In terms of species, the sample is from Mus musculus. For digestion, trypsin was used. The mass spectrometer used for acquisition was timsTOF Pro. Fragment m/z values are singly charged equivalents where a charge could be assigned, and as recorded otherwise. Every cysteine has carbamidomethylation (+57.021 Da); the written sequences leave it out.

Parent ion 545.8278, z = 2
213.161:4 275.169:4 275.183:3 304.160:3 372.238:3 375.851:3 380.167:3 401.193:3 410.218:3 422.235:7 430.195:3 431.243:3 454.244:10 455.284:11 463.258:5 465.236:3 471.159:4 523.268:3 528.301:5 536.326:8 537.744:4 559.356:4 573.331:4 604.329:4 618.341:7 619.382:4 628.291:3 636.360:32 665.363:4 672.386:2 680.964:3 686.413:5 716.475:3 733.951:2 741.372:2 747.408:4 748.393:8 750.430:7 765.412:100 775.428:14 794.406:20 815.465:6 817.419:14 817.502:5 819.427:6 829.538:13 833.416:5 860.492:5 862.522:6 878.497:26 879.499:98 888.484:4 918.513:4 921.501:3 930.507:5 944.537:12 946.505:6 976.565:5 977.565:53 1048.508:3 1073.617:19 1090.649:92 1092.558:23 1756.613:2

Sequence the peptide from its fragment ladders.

From precursor m/z 545.8278 and charge 2+, the neutral mass comes to 1089.641 Da.

Take water plus a proton (19.018) as the start and read the y series from the C-terminus:
y2 275.169: +256.151 = a gap, perhaps K + Q
y3 422.235: +147.066 = F
y 636.360: +214.125 = a gap, perhaps L/I + T
y 765.412: +129.052 = E
y 878.497: +113.085 = L/I
y 977.565: +99.068 = V
Step from the last y ion to MH+: 113.08 = L/I

Here is the b series, read from the N-terminus and starting from a proton (1.007):
b2 213.161: +212.154 = a gap, perhaps L/I + V
b4 455.284: +242.123 = a gap, perhaps E + L/I, or K + N
b 944.537: +489.253 = a gap that this step does not resolve
Gap from the last b ion to MH+ - H2O: 128.10 = K

Given the precursor mass, the b ion at 944.537 and the y ion at 275.169 break bonds that are 128.05 apart: Q

Reading, N- to C-terminus: LVLE(214.125 Da)FQK (unresolved stretches are given as masses). L = Leu or Ile.

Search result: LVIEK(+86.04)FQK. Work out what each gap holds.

Gap 214.125 -> K(+86.04) (214.132)
Calculated mass 1089.643 Da; observed 1089.641 Da.

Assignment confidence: 90%
Annotation: y5 (765.412) | parent (1090.649) | y7 (977.565) | y4 (636.360) | y6 (878.497) | b7 (944.537) | b4 (455.284) | y5-NH3 (748.393) | y3 (422.235) | y6-H2O (860.492) | y5-H2O (747.408) | b2 (213.161) | y2 (275.169) | int IEK(+86.04)F (604.329) | y6-NH3²⁺ (431.243)